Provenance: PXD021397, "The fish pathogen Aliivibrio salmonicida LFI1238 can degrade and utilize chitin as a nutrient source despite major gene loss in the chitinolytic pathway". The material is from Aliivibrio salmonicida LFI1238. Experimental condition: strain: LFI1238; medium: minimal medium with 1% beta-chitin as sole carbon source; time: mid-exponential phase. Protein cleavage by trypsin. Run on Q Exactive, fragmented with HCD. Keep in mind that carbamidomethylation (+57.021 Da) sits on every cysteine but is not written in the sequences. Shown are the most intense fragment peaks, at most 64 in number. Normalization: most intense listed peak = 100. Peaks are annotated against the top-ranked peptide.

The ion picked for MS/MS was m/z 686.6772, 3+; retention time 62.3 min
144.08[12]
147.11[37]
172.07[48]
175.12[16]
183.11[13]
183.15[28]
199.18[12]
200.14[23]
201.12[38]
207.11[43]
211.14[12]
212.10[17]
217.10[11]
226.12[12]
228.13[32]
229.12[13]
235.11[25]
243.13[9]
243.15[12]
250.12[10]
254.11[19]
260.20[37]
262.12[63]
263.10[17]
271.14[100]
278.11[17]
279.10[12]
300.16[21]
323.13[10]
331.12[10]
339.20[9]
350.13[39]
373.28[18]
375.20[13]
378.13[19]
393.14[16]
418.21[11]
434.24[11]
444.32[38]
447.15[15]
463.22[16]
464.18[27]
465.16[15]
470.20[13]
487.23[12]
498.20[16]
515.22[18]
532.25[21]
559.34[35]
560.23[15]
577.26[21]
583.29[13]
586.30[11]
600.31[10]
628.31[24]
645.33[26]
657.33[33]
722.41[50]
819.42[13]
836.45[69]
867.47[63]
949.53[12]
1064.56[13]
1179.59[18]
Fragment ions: 147.11: y1, 260.20: y2, 373.28: y3, 444.32: y4, 559.34: y5, 722.41: y6, 836.45: y7, 949.53: y8, 1064.56: y9, 1179.59: y10, 172.07: b2, 271.14: b3, 418.21: b4, 532.25: b5, 645.33: b6, 819.42: y7-NH3, 254.11: b3-NH3, 515.22: b5-NH3, 628.31: b6-NH3, 144.08: a2, 243.15: a3, 183.11: internal-IS-H2O, 200.14: internal-NI-CO, 201.12: internal-IS, 207.11: internal-SF-CO, 217.10: internal-SF-H2O, 228.13: internal-NI, 229.12: internal-DL, 235.11: internal-SF, 250.12: internal-NY-CO, 262.12: internal-FN, 263.10: internal-FD, 278.11: internal-NY, 279.10: internal-YD, 300.16: internal-DAL, 350.13: internal-SFD, 375.20: internal-FNI, 378.13: internal-FDD, 393.14: internal-NYD, 463.22: internal-ISFD, 464.18: internal-NYDA, 465.16: internal-SFDD
What it could be:
1) NGVFNISFDDLNYDALIK (secure, 99%)
Calculated mass: 2057.0106 Da
Error: -0.4 ppm
Cleavages seen: 15 of 17
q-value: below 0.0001
Protein match: Lipoprotein (VSAL_I2040, B6EHR3)
Species: Aliivibrio salmonicida
Order taken from the database: N1-G2, S7-F8